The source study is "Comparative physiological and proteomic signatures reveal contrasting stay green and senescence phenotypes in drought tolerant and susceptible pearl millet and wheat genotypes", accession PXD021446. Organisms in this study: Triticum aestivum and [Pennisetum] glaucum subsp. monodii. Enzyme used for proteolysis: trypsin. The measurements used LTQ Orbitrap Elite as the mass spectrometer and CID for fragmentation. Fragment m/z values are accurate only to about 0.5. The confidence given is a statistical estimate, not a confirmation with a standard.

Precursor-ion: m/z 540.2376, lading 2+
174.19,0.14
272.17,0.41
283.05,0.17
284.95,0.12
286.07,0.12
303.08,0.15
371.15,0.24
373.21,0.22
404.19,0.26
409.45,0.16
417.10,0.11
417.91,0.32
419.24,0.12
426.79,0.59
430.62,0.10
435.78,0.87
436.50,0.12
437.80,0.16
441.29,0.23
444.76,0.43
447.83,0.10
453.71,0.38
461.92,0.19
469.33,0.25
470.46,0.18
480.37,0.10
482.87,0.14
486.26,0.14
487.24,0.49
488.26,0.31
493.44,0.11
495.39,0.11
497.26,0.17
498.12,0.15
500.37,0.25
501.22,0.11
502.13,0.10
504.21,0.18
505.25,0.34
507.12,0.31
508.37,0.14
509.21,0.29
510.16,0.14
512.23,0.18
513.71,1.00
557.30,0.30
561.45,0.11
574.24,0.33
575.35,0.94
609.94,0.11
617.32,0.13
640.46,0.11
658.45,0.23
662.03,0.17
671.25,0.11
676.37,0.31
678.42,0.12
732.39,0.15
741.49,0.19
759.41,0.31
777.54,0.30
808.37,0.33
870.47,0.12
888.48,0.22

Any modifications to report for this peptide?
Yes. Present: acetylation on the N-terminus.

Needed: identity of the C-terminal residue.
Arginine, i.e. R.

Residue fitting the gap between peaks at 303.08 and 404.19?
Between the peaks lies a gap of 101.11, matching threonine (T), for which the residue mass is 101.05.

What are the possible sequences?
[Acetyl]-METTSDTPR 99%

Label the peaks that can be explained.
mz,ion
575.35,y5
487.24,b4-H2O
272.17,y2
453.71,y8^2
505.25,b4
574.24,b5-H2O
808.37,b7
488.26,y4
676.37,y6
777.54,y7
404.19,b3
888.48,y8-H2O
373.21,y3
303.08,b2
174.19,b1